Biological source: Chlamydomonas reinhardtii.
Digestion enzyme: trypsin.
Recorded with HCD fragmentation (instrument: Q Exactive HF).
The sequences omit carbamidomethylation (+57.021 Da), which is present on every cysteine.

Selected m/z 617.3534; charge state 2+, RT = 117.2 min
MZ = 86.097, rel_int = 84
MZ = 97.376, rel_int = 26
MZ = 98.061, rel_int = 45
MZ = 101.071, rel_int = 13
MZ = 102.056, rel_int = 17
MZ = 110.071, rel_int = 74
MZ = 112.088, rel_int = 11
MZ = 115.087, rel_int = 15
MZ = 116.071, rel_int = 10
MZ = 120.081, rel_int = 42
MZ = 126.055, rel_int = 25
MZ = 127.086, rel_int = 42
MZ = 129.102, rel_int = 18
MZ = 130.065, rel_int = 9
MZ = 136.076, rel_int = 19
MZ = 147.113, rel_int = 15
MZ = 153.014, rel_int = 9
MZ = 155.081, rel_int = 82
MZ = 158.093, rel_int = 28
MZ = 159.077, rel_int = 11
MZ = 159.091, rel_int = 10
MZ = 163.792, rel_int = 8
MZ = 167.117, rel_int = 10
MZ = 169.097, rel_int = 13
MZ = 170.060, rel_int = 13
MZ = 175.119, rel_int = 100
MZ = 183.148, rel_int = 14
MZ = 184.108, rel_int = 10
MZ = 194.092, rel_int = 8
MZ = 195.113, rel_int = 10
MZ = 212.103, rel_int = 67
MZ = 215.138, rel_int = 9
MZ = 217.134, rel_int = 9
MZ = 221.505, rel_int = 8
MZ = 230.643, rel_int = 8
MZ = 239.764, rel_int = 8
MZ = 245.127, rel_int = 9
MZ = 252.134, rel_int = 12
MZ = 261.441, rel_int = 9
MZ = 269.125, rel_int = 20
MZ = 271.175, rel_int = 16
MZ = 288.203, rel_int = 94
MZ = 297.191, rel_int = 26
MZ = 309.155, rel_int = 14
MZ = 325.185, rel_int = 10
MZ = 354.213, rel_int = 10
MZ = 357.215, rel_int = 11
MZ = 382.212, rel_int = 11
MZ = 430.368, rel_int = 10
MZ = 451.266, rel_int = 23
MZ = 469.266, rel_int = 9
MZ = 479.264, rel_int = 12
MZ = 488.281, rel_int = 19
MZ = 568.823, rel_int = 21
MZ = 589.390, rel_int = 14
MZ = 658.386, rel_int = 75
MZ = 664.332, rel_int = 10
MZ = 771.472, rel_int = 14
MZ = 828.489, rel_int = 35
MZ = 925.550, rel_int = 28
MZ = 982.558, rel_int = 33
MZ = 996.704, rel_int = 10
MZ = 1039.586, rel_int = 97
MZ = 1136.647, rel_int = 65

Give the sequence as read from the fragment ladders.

The precursor is at m/z 617.3534, its charge is 2+, and its neutral mass is 1232.692 Da.

The y ladder begins at 19.018 (water plus a proton) and is read from the C-terminus:
y1 175.119: +156.101 = R
y2 288.203: +113.084 = L/I
y4 488.281: +200.078 = a gap that may be A + E (this step gives no order)
y6 658.386: +170.105 = a gap that may be A + V, or G + L/I (this step gives no order)
y7 771.472: +113.086 = L/I
y8 828.489: +57.017 = G
y9 925.550: +97.061 = P
y10 982.558: +57.008 = G
y11 1039.586: +57.028 = G
y12 1136.647: +97.061 = P
MH+ exceeds the last y ion by 97.05, corresponding to P

b-ion ladder, read starting at the N-terminus, from a single proton (1.007):
b2 195.113: +194.106 = a mass that would fit P + P
b3 252.134: +57.021 = G
b4 309.155: +57.021 = G

Putting the steps together: PPGGPGL[170.105][200.078]LR. This is not a full sequence. Any L could be I.

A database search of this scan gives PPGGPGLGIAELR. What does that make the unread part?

- GI: calculated 170.106, observed 170.105
- AE: calculated 200.080, observed 200.078
Its calculated mass is 1232.688 Da, and the precursor gives 1232.692.

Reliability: high, 99%
Peak assignments: 175.119 (y1), 288.203 (y2), 488.281 (y4), 658.386 (y6), 771.472 (y7), 828.489 (y8), 925.550 (y9), 982.558 (y10), 1039.586 (y11), 1136.647 (y12), 568.823 (y12(2+)), 195.113 (b2), 252.134 (b3), 309.155 (b4), 158.093 (y1-17), 271.175 (y2-17), 167.117 (a2), 127.086 (internal PG-28), 155.081 (internal PG), 212.103 (internal PGG), 269.125 (internal GGPG), 325.185 (internal GPGL), 479.264 (internal PGGPGL), 86.097 (imm(L/I)), 102.056 (imm(E)), 112.088 (imm(R-17))